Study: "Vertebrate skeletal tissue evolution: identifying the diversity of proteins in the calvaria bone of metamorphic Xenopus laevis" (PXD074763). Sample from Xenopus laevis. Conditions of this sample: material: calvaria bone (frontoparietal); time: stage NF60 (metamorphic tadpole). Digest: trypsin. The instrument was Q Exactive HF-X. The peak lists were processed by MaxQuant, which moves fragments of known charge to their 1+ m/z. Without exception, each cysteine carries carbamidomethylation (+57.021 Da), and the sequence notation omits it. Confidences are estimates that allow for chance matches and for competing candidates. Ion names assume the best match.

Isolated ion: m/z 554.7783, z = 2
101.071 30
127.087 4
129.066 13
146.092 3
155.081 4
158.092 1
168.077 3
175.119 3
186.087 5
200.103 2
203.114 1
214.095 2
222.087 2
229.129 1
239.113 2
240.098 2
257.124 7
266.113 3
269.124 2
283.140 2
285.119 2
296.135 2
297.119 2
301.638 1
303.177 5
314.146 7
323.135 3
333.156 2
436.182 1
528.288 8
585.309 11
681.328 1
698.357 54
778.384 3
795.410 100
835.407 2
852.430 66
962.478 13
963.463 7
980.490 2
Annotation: 175.119 (y1 +R), 303.177 (y3 +GA), 528.288 (y5 +PQ), 585.309 (y6 +G), 698.357 (y7 +P[+15.9949]), 795.410 (y8 +P), 852.430 (y9 +G), 980.490 (y10 +Q), 129.066 (b2 +GA), 257.124 (b3 +Q), 314.146 (b4 +G), 158.092 (y1-NH3), 681.328 (y7-NH3), 778.384 (y8-NH3), 835.407 (y9-NH3), 963.463 (y10-NH3), 239.113 (b3-H2O), 240.098 (b3-NH3), 296.135 (b4-H2O), 297.119 (b4-NH3), 101.071 (a2), 229.129 (a3), 127.087 (int(GP-CO)), 155.081 (int(GP)), 186.087 (int(QG)), 200.103 (int(AQ)), 283.140 (int(QGP))
Peptide: GAQGPP[+15.9949]GPQGAR
Confidence: fairly confident, 90%
Theoretical neutral mass: 1107.5421 Da; Cleavages seen: 8 of 11